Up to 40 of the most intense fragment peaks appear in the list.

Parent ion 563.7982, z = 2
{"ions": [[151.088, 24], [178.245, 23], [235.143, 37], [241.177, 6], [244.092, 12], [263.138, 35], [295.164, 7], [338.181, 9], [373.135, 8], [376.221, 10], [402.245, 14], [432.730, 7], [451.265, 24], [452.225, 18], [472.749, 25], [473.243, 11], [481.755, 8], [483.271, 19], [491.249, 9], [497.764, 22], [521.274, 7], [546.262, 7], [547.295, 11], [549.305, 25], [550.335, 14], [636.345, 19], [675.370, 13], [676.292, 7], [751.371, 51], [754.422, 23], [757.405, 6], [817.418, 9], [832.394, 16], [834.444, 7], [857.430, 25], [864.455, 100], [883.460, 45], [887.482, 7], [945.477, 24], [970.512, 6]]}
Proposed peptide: VYLDALNYR 0.99
Mods: none
Molecular formula: C52H79N13O15
Monoisotopic mass: 1125.5819 Da
Intensity explained: 44%
Cleavages seen: 5 of 8
Neutral mass: 1125.582 Da
Order not shown by the fragments: V1-Y2, A5-L6, Y8-R9
Annotation: 235.143 -> a2, 263.138 -> b2, 338.181 -> y2, 376.221 -> b3, 432.730 -> y7^2, 452.225 -> y3, 473.243 -> b4-H2O, 491.249 -> b4, 547.295 -> y4-H2O, 636.345 -> y5, 675.370 -> b6, 751.371 -> y6, 864.455 -> y7
Likely interfering peptide: NEEGFVRLY, charge 2, m/z 563.78; its peaks: 244.092 -> b2, 295.164 -> y2, 373.135 -> b3, 451.265 -> y3, 550.335 -> y4, 676.292 -> b6, 754.422 -> y6, 832.394 -> b7, 883.460 -> y7, 945.477 -> b8

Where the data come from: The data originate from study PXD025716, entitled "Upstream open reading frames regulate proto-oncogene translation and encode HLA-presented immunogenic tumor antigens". Sample organism: Homo sapiens. Immunopeptidome study searching for HLA class I ligands derived from upstream open reading frames (uORFs) in malignant and benign tissues to find tumor-associated antigens. This deposit holds only benign CD34-enriched hematopoietic progenitor cells from five donors, each measured in 3 to 5 technical replicate injections. Sample conditions: material: CD34-enriched hematopoietic progenitor cells from mobilized blood; clinical group: benign (no hematological malignancy); extract: HLA class I peptides (W6/32 immunoaffinity); method: nano-LC-MS/MS, Orbitrap Fusion Lumos, CID, positive. Enzyme field: none; sample not digested. Fragmentation type: CID.